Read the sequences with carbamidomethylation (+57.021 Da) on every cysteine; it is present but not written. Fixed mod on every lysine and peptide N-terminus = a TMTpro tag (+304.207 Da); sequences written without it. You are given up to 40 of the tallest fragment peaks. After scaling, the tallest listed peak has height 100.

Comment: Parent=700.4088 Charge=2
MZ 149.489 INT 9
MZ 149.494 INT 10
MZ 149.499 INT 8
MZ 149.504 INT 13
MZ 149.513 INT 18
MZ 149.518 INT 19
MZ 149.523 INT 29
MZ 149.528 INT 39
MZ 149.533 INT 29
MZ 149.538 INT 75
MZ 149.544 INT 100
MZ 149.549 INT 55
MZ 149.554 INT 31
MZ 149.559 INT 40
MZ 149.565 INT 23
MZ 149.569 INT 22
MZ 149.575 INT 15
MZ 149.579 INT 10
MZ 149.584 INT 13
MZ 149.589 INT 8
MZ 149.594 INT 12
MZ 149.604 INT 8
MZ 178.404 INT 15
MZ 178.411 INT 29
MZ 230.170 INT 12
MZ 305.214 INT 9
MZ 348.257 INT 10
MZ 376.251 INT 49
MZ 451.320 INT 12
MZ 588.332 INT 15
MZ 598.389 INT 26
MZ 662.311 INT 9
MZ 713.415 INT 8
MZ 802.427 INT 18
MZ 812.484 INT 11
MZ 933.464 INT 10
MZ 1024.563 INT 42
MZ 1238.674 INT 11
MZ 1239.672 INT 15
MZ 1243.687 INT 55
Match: APDVDFK (very strong, 99%)
PTMs: only the fixed ones
Chemical formula: C52[13C]14H104N10[15N]4O18
Monoisotopic mass: 1398.8004 Da
Mass error: +1.9 ppm
Share of listed intensity explained: 21%
Source protein: Aminoacylase-1 (ACY1, Q03154)
Residues: 278-284
Observed mass: 1398.803 Da
Termini: one end was not made by the enzyme
Stretches of unproven order: P2-D3
Labelled peaks: 305.214 cleaved tag, 348.257 a1, 376.251 b1, 451.320 y1, 588.332 b3, 598.389 y2, 713.415 y3, 802.427 b5, 812.484 y4, 1024.563 y6

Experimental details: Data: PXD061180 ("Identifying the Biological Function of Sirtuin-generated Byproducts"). The specimen is from Homo sapiens. Recorded for this sample: strain: HCT116; material: cell lysate; extract: soluble fraction after 48-58 °C heat gradient; multiplexed treatments: water control, O-acetyl-ADP-ribose, ADP-ribose, nicotinamide, NAD, AMP (1 mM each). The peptides come from proteins digested with trypsin. The spectra come from Orbitrap Fusion Lumos, and fragmentation was by HCD.